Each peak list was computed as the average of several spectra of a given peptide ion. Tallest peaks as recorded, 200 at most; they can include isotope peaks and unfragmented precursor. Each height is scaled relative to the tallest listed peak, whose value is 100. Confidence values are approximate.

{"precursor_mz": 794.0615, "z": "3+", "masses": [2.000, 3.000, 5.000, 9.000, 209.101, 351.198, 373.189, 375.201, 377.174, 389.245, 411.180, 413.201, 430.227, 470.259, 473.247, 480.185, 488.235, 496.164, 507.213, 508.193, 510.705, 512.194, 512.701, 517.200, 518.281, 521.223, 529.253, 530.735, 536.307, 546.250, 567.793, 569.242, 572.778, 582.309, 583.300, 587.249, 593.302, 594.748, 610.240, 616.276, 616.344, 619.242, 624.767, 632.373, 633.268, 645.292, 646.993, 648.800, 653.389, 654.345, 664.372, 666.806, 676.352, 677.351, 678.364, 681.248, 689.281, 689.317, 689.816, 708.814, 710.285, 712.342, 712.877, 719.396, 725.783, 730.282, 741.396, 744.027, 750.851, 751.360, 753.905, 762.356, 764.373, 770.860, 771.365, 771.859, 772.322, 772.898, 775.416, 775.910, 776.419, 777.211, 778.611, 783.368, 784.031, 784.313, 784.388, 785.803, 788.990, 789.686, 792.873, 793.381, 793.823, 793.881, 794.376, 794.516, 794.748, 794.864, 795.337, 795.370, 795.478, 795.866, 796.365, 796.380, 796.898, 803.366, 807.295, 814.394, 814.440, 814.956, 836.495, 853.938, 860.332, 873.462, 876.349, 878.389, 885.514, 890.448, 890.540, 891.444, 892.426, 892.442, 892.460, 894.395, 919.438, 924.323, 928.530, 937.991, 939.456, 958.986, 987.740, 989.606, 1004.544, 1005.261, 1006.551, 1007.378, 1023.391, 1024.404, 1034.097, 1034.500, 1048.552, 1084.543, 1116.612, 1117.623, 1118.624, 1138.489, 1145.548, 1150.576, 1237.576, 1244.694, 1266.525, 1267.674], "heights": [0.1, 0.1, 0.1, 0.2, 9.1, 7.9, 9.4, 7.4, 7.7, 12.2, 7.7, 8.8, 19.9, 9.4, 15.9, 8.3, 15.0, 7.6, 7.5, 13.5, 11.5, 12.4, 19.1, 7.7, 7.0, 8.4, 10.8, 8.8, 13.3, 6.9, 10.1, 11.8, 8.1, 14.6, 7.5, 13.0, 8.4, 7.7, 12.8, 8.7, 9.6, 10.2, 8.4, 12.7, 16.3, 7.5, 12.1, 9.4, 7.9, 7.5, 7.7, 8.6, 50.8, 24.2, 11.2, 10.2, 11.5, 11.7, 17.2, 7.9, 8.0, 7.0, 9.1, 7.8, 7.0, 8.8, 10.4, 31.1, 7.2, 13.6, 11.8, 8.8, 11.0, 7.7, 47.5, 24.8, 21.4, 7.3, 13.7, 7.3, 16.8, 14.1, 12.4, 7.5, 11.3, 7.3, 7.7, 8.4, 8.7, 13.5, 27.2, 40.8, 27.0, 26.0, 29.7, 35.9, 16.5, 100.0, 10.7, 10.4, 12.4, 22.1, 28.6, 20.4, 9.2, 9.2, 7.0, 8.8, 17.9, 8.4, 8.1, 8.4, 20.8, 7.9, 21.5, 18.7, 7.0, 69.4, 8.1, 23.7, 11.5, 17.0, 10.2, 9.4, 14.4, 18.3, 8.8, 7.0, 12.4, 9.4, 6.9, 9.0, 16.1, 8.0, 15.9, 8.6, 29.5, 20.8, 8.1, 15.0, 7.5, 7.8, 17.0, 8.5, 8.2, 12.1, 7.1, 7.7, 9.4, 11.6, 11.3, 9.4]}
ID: C(+57.02)LVDGADEYLQLLDVASETIR
Match confidence: very high, 99%
Intensity explained: 19%
Assignments: y3 = 389.245 | y4 = 518.281 | y6 = 676.352 | y7 = 775.416 | y8 = 890.448 | y10 = 1116.612 | y11 = 1244.694 | b3 = 373.189 | b6 = 616.276 | b8 = 860.332 | b9 = 1023.391 | y17-H2O²⁺ = 937.991 | y6 isotope = 677.351 | y6 2nd isotope = 678.364 | y8 isotope = 891.444 | y8 2nd isotope = 892.442 | y8 2nd isotope = 892.460 | b9 isotope = 1024.404 | y10 isotope = 1117.623 | y10 2nd isotope = 1118.624

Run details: Organism(s): Zea mays. MS2 fragmentation method: CID.